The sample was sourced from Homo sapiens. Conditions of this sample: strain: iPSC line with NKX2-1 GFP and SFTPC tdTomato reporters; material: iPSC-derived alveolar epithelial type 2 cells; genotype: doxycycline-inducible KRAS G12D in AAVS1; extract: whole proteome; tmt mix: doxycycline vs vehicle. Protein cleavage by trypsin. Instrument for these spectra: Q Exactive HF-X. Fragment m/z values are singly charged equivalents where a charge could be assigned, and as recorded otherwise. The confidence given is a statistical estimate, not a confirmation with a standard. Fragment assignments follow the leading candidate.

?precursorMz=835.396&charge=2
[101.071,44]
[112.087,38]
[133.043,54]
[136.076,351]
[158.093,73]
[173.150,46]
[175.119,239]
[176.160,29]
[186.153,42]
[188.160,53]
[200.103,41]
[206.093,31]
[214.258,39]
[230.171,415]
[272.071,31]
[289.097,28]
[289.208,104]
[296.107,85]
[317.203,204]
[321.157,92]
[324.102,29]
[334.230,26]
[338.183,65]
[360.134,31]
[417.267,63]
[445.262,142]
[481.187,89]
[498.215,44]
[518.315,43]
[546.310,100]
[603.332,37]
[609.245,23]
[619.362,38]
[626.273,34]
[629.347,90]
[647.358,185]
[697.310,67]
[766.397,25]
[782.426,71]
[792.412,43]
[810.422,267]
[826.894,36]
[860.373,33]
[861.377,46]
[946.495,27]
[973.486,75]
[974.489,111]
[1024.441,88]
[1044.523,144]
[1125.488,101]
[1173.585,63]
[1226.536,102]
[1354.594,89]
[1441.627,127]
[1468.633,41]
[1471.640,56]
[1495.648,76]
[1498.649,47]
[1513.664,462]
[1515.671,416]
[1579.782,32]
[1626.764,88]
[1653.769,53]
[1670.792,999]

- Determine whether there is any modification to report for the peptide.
  Yes, a TMT 6/10/11-plex tag on the N-terminus and carbamidomethylation on C9.

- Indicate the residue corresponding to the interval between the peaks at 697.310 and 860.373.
  With a residue mass of 163.063, tyrosine (Y) matches the gap of 163.063.

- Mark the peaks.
  Q immonium = 101.071, R-NH3 immonium = 112.087, C(cam) immonium = 133.043, Y immonium = 136.076, y1-NH3 = 158.093, y1 = 175.119, whole tag = 230.171, a1 = 289.208, b1 = 317.203, y2-NH3 = 321.157, y2 = 338.183, internal AQC[Carbamidomethyl] = 360.134, a2 = 417.267, b2 = 445.262, y3-NH3 = 481.187, y3 = 498.215, a3 = 518.315, b3 = 546.310, y4-NH3 = 609.245, a4 = 619.362, y4 = 626.273, b4-H2O = 629.347, b4 = 647.358, y5 = 697.310, a5 = 782.426, b5-H2O = 792.412, b5 = 810.422, y6 = 860.373, b6 = 973.486, b7 = 1044.523

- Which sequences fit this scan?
  [TMT6plex]-SQTTYYAQC[Carbamidomethyl]YR, 0.99